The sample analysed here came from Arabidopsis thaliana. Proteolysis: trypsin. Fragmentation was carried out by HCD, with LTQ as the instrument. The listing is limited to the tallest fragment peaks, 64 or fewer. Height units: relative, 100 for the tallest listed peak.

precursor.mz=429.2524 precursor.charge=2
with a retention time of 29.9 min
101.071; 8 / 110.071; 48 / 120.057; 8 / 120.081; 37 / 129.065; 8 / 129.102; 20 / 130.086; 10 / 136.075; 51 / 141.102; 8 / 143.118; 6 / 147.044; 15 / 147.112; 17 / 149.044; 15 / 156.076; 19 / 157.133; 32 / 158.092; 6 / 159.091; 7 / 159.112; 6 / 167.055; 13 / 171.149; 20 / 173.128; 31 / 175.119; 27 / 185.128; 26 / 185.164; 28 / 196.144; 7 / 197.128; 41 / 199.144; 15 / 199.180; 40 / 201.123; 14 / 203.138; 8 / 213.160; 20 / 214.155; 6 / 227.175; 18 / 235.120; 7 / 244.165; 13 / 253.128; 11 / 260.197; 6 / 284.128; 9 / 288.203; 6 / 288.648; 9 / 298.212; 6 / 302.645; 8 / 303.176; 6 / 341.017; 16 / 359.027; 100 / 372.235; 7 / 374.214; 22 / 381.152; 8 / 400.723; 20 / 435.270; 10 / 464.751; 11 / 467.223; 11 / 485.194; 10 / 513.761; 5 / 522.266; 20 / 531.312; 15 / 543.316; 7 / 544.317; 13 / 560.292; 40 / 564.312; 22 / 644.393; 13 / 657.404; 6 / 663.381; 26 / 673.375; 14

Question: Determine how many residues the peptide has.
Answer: 8 residues in total.

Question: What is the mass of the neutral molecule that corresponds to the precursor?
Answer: 856.490 Da, i.e. (m/z − 1.00728) × 2.

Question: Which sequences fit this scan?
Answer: ALIWAAGR (confidence 99%)

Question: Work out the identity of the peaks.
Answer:
| m/z | ion |
|---|---|
| 157.133 | a(2) |
| 158.092 | y(1)-17 |
| 159.091 | W immonium |
| 175.119 | y(1) |
| 185.128 | b(2) |
| 298.212 | b(3) |
| 303.176 | y(3) |
| 374.214 | y(4) |
| 560.292 | y(5) |
| 673.375 | y(6) |

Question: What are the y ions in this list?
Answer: y1, y3, y4, y5 and y6.

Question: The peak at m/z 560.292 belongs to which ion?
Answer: It is y(5) at m/z 560.292: the last 5 residues (WAAGR), charge 1+.

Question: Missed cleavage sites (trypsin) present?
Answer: There are none.